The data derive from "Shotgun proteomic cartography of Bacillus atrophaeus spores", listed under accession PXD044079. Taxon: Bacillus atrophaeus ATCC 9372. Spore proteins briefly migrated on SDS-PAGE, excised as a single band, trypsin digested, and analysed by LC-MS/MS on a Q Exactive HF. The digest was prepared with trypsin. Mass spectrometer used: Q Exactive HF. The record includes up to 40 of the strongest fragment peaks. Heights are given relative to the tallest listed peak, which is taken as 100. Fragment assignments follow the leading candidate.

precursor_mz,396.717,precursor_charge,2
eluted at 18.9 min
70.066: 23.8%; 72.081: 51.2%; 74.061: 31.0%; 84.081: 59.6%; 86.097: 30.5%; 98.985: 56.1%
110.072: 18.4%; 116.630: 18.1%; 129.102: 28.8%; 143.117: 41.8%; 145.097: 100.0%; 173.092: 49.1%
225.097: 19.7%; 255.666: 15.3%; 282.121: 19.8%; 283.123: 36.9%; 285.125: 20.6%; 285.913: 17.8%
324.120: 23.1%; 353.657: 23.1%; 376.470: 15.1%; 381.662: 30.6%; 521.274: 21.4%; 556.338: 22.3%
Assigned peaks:
521.27 y4
173.09 b2
129.10 y1-H2O
74.06 a1
145.10 a2
72.08 V immonium
84.08 K-NH3 immonium
86.10 L/I immonium
Ranking:
1. TAVLM(ox)NK 0.90
Formula: C33H61N9O11S | Monoisotopic mass: 791.4211 Da | Bond coverage: 2 of 6 | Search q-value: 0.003 | Organism: Bacillus atrophaeus | Residues whose order the peaks leave open: T1-A2, L4-K7